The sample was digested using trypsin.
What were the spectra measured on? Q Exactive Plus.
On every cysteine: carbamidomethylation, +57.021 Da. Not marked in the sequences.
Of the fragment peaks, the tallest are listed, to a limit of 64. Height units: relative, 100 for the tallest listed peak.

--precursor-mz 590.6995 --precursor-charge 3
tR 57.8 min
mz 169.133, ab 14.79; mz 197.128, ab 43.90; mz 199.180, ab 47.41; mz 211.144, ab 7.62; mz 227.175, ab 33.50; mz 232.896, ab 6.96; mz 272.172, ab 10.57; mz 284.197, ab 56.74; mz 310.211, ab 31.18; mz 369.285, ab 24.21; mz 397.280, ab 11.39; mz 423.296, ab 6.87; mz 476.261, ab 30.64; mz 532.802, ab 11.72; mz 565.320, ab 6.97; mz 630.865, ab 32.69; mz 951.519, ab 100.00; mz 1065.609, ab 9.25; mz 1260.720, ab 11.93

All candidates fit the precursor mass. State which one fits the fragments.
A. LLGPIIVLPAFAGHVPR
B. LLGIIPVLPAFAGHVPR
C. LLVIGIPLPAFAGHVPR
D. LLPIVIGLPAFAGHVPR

Option B: LLGIIPVLPAFAGHVPR. b and y ions with a match: 7 for A, 10 for B, 6 for C and 6 for D.

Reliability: very strong
Labelled peaks: y2 (272.17), y5 (565.32), y9 (951.52), y9 2+ (476.26), y10 2+ (532.80), y12 (1260.72), y12 2+ (630.87), b2 (227.18), b3 (284.20), b4 (397.28), a2 (199.18), a4 (369.29), PV-CO internal (169.13), PV internal (197.13), IP internal (211.14), IPV internal (310.21), IIPV internal (423.30)